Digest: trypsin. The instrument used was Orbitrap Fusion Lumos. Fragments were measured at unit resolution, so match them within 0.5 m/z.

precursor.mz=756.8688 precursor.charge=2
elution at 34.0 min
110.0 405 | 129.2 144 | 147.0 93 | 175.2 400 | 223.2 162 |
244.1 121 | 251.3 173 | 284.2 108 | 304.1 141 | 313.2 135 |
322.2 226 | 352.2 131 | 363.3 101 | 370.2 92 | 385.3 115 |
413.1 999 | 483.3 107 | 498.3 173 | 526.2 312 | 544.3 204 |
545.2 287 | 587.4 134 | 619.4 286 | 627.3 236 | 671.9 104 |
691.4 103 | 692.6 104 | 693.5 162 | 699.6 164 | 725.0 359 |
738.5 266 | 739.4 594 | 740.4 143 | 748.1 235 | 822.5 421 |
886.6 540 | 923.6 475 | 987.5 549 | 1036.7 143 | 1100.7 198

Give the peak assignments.
immonium H at 110.0 | y1 at 175.2 | y3 at 385.3 | b3 at 413.1 | a4 at 498.3 | b4 at 526.2 | y10^2+ at 619.4 | b5 at 627.3 | y11^2+ at 699.6 | prec-H2O^2+ at 748.1 | y7 at 886.6 | y8 at 987.5 | y9 at 1100.7

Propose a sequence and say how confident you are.
DC[Carbamidomethyl]HITPEM[Oxidation]KPIR - 99%

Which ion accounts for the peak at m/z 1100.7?
Identity of m/z 1100.7: y9 - the last 9 residues (ITPEMKPIR), charge 1+.

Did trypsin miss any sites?
Zero.

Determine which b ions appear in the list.
b3, b4 and b5.